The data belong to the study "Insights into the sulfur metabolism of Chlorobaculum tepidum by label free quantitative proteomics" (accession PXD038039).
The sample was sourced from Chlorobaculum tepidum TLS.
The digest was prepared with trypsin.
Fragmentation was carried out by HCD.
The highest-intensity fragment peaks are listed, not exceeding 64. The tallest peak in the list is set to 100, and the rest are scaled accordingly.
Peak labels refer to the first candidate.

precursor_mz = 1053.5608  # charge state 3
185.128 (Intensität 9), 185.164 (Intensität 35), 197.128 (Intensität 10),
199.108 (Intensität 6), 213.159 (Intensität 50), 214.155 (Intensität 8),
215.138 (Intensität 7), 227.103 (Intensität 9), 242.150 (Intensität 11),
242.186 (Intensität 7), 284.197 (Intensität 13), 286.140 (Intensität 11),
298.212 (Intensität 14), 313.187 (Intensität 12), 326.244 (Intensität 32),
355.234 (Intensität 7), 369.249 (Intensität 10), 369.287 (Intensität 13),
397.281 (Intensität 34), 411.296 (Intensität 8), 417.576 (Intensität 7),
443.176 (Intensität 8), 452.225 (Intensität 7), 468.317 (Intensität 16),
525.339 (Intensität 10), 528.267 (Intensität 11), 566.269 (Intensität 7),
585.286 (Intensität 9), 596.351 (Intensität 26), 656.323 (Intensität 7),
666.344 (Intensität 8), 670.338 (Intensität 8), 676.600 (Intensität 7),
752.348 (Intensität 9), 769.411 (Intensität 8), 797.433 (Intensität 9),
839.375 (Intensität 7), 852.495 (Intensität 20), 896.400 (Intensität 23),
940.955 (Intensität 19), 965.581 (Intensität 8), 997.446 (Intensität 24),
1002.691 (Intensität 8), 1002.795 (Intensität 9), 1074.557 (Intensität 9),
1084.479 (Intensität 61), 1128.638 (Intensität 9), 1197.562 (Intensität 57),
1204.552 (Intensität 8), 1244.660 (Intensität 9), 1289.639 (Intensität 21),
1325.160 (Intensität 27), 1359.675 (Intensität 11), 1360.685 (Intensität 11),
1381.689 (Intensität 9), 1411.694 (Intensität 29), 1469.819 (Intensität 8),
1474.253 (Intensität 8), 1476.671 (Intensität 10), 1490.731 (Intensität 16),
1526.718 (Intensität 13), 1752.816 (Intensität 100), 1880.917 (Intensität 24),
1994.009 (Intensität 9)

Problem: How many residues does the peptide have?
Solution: Peptide length = 30 residues.

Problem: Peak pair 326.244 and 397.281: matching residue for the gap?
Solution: The interval measures 71.037 and matches alanine (A), residue mass 71.037.

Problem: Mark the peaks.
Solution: 452.23 -> y4 | 566.27 -> y5 +N | 752.35 -> y6 +W | 839.38 -> y7 +S | 896.40 -> y8 +G | 997.45 -> y9 +T | 1084.48 -> y10 +S | 1197.56 -> y11 +I | 1411.69 -> y13 +TI | 1526.72 -> y14 +D | 1752.82 -> y16 +PE | 1880.92 -> y17 +K | 940.96 -> y17++ | 1994.01 -> y18 +I | 1289.64 -> y24++ | 1325.16 -> y25++ +A | 1381.69 -> y26++ +I | 213.16 -> b2 +LV | 326.24 -> b3 +L | 397.28 -> b4 +A | 185.16 -> a2 | 369.29 -> a4 | 185.13 -> LA internal | 197.13 -> TI-H2O internal | 199.11 -> PE-CO internal | 215.14 -> TI internal | 227.10 -> PE internal | 242.15 -> IAG internal | 242.19 -> IK internal | 284.20 -> VLA internal | 286.14 -> EGV internal | 298.21 -> LAI internal | 313.19 -> AIAG internal | 355.23 -> IAGL internal | 369.25 -> LAIA internal | 443.18 -> PEDT internal

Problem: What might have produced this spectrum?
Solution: LVLAIAGLEEGVIKPEDTIISTGSWNYGGR (confident)